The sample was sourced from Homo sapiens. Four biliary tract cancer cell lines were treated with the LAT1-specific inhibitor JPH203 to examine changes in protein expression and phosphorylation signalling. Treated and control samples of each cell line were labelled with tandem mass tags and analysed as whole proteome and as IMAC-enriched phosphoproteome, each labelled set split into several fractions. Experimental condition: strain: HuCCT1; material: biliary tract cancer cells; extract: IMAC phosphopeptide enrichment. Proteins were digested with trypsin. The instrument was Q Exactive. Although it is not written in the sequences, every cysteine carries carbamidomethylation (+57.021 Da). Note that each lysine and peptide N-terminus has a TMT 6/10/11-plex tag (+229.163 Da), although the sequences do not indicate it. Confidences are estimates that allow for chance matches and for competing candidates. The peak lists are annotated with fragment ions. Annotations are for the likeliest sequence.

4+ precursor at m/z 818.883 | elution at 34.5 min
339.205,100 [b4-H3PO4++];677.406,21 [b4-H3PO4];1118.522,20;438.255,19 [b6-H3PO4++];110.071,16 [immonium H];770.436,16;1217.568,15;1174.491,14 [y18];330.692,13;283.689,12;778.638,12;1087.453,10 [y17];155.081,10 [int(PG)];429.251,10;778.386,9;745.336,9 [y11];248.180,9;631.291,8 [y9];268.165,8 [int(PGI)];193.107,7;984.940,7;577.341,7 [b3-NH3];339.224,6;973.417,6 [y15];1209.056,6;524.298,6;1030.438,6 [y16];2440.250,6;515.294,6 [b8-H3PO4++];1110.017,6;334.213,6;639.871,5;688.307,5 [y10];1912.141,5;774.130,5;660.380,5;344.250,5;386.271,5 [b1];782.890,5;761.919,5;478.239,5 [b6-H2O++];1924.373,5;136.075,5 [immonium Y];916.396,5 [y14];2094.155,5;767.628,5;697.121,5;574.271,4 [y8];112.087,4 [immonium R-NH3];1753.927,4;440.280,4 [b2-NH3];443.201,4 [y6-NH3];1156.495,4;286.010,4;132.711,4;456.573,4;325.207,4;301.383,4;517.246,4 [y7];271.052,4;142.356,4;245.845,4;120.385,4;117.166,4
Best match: RAHT(+79.97)PTPGIYM(+15.99)GRPTHSGGGGGGGGGGGGGGGGR
ID confidence: 85%
PTMs: phosphorylation on T4 and oxidation on M11
Share of listed intensity explained: 51%
Measured neutral mass: 3271.503 Da
Order not fixed by the main ion series: A2-H16, G28-R34